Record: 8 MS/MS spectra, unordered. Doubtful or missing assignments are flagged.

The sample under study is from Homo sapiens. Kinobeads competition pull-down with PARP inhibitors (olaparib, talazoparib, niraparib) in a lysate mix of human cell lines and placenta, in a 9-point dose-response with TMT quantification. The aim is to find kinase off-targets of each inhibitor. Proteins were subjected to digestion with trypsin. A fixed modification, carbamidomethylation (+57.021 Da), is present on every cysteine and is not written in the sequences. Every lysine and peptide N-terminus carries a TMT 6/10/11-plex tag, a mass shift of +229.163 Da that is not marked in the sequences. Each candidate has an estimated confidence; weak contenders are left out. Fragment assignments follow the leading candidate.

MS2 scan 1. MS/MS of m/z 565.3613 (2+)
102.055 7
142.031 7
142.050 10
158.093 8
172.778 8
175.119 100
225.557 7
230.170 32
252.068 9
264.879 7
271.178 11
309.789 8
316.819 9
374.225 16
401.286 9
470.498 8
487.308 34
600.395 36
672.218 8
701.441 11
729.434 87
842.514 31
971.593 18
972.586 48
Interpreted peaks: 102.055 -> imm. E | 158.093 -> y1-NH3 | 175.119 -> y1 | 230.170 -> whole tag | 271.178 -> y2-NH3 | 374.225 -> b2 | 401.286 -> y3 | 487.308 -> b3 | 600.395 -> b4 | 701.441 -> a5 | 729.434 -> b5 | 842.514 -> b6
Candidate sequences:
* GSLLELLR 90%
Precursor mass error: +1.0 ppm; Explained intensity: 72%; Precursor neutral mass: 1128.708 Da

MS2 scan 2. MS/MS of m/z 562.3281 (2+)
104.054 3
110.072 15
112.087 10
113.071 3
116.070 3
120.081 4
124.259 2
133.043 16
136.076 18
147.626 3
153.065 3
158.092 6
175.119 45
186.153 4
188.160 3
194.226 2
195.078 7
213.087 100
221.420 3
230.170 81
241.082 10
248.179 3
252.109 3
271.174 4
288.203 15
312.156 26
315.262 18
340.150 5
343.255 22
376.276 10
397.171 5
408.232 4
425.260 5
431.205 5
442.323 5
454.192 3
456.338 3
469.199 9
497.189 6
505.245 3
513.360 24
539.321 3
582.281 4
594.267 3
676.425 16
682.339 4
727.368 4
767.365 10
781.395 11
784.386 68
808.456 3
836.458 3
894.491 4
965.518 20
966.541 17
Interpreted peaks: 112.087 -> imm. R-NH3 | 133.043 -> imm. C(cam) | 136.076 -> imm. Y | 158.092 -> y1-NH3 | 175.119 -> y1 | 230.170 -> whole tag | 271.174 -> y2-NH3 | 288.203 -> y2 | 315.262 -> a1 | 343.255 -> b1 | 431.205 -> y3-NH3 | 442.323 -> b2 | 513.360 -> b3 | 594.267 -> y4-NH3 | 676.425 -> b4 | 682.339 -> y5 | 781.395 -> y6 | 808.456 -> a5 | 836.458 -> b5
Candidate sequences:
* LVAYCLR 80%
Precursor neutral mass: 1122.642 Da

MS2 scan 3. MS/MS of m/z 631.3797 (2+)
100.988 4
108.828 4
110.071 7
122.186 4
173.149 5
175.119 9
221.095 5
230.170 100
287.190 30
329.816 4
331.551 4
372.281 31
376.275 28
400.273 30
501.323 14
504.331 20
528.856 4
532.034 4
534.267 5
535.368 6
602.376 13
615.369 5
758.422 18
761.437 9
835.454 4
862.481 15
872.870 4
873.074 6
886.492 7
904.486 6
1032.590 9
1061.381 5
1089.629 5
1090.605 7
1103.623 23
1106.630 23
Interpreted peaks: 230.170 -> whole tag | 287.190 -> b1 | 372.281 -> a2 | 376.275 -> y1 | 400.273 -> b2 | 501.323 -> b3 | 504.331 -> y2 | 615.369 -> y3-NH3 | 758.422 -> b5 | 761.437 -> y4 | 862.481 -> y5
Candidate sequences:
* GITEQQK 60%
Precursor neutral mass: 1260.745 Da

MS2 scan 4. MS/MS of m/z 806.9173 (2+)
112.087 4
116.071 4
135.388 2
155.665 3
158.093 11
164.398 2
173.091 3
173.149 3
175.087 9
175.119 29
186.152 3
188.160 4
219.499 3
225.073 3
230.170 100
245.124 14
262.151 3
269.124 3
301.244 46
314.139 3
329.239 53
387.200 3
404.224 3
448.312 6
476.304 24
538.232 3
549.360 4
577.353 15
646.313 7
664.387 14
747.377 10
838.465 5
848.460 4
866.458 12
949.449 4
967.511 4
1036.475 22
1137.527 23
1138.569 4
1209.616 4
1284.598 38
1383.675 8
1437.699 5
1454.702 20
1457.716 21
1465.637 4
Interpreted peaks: none made
Candidate sequences: no confident match
Precursor neutral mass: 1611.820 Da

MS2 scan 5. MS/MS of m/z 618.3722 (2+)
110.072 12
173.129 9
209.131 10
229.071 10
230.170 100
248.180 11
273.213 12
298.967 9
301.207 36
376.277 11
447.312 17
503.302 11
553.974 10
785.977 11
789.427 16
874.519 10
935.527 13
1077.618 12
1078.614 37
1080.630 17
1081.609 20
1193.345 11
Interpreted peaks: none made
Candidate sequences: unknown
Precursor neutral mass: 1234.730 Da

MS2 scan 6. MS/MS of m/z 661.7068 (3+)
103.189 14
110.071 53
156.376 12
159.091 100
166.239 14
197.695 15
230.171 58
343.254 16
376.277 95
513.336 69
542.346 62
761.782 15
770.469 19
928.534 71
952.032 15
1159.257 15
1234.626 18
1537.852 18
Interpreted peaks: 110.071 -> imm. H | 159.091 -> imm. W | 230.171 -> whole tag | 343.254 -> b1 | 376.277 -> y1 | 513.336 -> y2 | 542.346 -> b3 | 770.469 -> b5 | 928.534 -> b7
Candidate sequences:
* LQALDTGWNELHK 90%
Precursor mass error: -0.3 ppm; Explained intensity: 80%; Precursor neutral mass: 1982.099 Da

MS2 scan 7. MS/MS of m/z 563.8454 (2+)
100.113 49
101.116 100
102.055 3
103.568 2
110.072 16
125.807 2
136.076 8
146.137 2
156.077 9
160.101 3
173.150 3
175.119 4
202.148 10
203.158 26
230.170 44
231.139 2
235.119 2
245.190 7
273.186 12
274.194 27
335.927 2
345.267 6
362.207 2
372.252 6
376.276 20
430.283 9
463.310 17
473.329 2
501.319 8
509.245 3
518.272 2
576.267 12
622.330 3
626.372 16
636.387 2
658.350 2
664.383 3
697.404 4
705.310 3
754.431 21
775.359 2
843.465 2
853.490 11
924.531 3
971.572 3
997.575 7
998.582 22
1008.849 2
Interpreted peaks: none made
Candidate sequences: unidentified
Precursor neutral mass: 1125.676 Da

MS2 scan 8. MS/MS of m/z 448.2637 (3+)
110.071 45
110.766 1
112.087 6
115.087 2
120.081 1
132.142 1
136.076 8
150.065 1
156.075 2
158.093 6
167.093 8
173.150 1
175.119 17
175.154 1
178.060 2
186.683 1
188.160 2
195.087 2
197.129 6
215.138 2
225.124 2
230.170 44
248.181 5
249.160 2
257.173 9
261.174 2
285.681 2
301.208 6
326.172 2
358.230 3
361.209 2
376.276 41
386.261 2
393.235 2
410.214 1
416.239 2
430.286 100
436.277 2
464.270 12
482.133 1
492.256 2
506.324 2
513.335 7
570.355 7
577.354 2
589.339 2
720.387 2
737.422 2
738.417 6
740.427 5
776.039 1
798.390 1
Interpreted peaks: none made
Candidate sequences: not identified
Precursor neutral mass: 1341.769 Da